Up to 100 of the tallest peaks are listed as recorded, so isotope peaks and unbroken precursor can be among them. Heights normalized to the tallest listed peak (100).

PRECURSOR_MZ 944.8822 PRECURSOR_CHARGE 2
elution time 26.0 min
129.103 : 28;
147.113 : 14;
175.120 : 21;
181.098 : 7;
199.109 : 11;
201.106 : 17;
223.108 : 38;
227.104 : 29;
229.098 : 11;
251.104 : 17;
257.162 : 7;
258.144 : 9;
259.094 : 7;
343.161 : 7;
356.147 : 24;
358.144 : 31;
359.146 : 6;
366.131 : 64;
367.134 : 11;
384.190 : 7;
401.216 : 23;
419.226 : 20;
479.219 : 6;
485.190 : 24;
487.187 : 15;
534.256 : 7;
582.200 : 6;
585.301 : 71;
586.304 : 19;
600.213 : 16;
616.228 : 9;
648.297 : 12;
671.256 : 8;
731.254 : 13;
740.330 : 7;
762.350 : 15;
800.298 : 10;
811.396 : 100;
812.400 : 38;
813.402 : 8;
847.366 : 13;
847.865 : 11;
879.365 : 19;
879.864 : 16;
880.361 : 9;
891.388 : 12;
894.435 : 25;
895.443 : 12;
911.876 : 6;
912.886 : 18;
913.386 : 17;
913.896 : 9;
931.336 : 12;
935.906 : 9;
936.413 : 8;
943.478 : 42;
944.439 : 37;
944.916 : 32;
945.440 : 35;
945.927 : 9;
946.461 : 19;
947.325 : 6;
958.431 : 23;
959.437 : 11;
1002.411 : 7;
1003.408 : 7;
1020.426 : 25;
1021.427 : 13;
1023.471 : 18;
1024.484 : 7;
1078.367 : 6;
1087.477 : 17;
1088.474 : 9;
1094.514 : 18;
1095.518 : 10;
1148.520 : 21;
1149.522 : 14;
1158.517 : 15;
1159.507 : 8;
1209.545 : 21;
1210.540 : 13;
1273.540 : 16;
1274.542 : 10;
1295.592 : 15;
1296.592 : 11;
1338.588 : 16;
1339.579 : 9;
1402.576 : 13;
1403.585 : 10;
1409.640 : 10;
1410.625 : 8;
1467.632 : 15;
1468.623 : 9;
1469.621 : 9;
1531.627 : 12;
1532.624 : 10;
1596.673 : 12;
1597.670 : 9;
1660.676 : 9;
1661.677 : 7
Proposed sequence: MPEEEDAEM[Oxidation]PEPSPER
Conf.: 99%
Runners-up: n/a
Modifications: oxidation on M9 | Theoretical neutral mass: 1887.7503 Da | Share of listed intensity explained: 56% | Cleavages seen: 12 of 15 | Stretches of unproven order: P10-E11, P12-S13, P14-E15
Peak annotations: 175.120 y1; 201.106 a2; 229.098 b2; 356.147 int(PEE); 358.144 b3; 359.146 b3 M+1; 384.190 y3-NH3; 401.216 y3; 485.190 int(PEEE); 487.187 b4; 585.301 y5; 586.304 y5 M+1; 600.213 int(PEEED); 616.228 b5; 671.256 int(PEEEDA); 731.254 b6; 811.396 y7; 812.400 y7 M+1; 813.402 y7 M+2; 847.366 y15-CH4SO²⁺; 847.865 y15-CH4SO²⁺ M+1; 879.365 y15²⁺; 879.864 y15²⁺ M+1; 880.361 y15²⁺ M+2; 894.435 y8-CH4SO; 895.443 y8-CH4SO M+1; 912.886 parent-CH4SO²⁺; 913.386 parent-CH4SO²⁺ M+1; 931.336 b8; 958.431 y8; 959.437 y8 M+1; 1023.471 y9-CH4SO; 1024.484 y9-CH4SO M+1; 1078.367 b9; 1087.477 y9; 1088.474 y9 M+1; 1094.514 y10-CH4SO; 1095.518 y10-CH4SO M+1; 1158.517 y10; 1209.545 y11-CH4SO; 1210.540 y11-CH4SO M+1; 1273.540 y11; 1274.542 y11 M+1; 1338.588 y12-CH4SO; 1402.576 y12; 1403.585 y12 M+1; 1467.632 y13-CH4SO; 1531.627 y13; 1532.624 y13 M+1; 1596.673 y14-CH4SO; 1597.670 y14-CH4SO M+1; 1660.676 y14; 1661.677 y14 M+1
Probable co-eluting peptide: SYDLNFKEENNDGSQK/2 at m/z 944.42, with 147.113 y1; 251.104 b2; 366.131 b3; 419.226 y4; 534.256 y5; 648.297 y6; 740.330 b6; 891.388 y8; 1020.426 y9; 1148.520 y10; 1295.592 y11; 1409.640 y12; 1469.621 b12

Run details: The protein sample was treated with trypsin for digestion. Fragmentation by HCD.